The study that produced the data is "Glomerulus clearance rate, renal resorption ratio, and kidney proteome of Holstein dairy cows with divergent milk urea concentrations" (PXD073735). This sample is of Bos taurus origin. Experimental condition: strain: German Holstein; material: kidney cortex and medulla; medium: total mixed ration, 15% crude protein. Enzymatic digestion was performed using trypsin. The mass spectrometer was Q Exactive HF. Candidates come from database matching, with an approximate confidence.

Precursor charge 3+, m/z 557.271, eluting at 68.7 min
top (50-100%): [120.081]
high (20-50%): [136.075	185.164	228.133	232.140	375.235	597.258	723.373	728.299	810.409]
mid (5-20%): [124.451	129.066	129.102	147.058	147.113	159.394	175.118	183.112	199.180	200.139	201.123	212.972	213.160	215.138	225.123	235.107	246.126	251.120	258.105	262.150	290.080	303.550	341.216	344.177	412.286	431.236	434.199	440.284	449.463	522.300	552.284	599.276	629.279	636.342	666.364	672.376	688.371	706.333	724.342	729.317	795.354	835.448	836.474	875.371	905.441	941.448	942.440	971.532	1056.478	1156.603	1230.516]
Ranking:
1) GAVLVC(+71.04)DMSSNFLSR: 0.99
Molecular formula: C70H116N20O23S2
Bond coverage: 13 of 14
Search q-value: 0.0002
Protein's organism: Bos taurus
Observed mass: 1668.791 Da
Matched peaks: 120.081 = Imm-F; 129.066 = b2; 175.118 = y1; 200.139 = a3; 228.133 = b3; 262.150 = y2; 341.216 = b4; 375.235 = y3; 440.284 = b5; 522.300 = y4; 636.342 = y5; 723.373 = y6; 810.409 = y7; 941.448 = y8; 1056.478 = y9; 1230.516 = y10